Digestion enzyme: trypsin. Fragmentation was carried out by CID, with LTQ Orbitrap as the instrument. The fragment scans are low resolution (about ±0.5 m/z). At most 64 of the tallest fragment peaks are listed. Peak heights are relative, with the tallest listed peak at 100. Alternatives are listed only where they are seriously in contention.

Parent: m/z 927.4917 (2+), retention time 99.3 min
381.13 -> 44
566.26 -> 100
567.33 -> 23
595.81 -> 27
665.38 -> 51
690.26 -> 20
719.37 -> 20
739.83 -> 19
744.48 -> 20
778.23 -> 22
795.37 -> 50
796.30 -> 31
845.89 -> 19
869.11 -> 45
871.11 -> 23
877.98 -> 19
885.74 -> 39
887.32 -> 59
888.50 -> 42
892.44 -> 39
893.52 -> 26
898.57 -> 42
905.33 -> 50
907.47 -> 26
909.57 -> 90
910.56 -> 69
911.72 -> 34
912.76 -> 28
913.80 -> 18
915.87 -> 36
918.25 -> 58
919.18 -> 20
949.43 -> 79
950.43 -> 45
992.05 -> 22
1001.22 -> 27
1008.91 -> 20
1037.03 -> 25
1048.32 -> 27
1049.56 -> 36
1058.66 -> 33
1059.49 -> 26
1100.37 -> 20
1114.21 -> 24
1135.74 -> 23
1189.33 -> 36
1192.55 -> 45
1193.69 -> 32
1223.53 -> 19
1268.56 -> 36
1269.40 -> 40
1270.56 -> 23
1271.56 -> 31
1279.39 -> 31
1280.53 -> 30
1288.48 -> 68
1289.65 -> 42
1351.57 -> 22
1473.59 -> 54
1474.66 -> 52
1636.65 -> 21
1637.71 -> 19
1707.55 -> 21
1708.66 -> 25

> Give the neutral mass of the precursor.
M = (m/z − 1.00728) × 2 = 1852.969 Da.

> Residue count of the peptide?
19 residues in total.

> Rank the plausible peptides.
VFVSAASGSVGNIVGQYAK 99%

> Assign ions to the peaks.
mz,ion
566.26,y5+
949.43,y9+
1288.48,b14+
918.25,precursor-H2O++
1473.59,b16+
1474.66,b16+ 13C
665.38,y6+
905.33,b10+
1192.55,y12+
950.43,y9+ 13C
381.13,y3+
1289.65,b14+ 13C
892.44,y8+
1193.69,y12+ 13C
1279.39,y13+
1280.53,y13+ 13C
1048.32,y10+
893.52,y8+ 13C
1708.66,b18+ 13C
1135.74,y11+
567.33,y5+ 13C
778.23,y7+
1707.55,b18+
1636.65,b17+
719.37,b8+
877.98,y18++
1637.71,b17+ 13C

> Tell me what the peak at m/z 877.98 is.
That's y18++ at m/z 877.98, in other words the last 18 residues (FVSAASGSVGNIVGQYAK), charge 2+.

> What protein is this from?
Enoyl reductase (ER) domain-containing protein (KIW84_010680, A0A9D5BDX4, Pisum sativum), residues 160 to 178 (shared; other genes: 1).

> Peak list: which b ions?
b8, b10, b14, b16, b17 and b18.